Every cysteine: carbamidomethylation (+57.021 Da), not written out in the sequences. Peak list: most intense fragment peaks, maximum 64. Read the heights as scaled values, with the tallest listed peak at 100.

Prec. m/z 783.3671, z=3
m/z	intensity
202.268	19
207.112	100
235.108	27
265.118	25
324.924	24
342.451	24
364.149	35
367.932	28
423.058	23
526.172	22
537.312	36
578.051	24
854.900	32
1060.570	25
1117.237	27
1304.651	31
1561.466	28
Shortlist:
* SFEYILCMDESNLSELNRK, probability 90%
Mods: only the fixed ones
Chemical formula: C100H158N26O35S2
Error: -1.3 ppm
Backbone bonds with an ion: 4 of 18
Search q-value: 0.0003
Species: Sparus aurata
Order taken from the database: S1-F2, Y4-I5, L6-E10, S11-K19
Peak labels:
- a2, 207.112
- b3, 364.149
- y14++, 854.900
- b2, 235.108
- y9, 1060.570

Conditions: The biological source of the sample is Sparus aurata. Digestion enzyme: trypsin. Acquired on Q Exactive.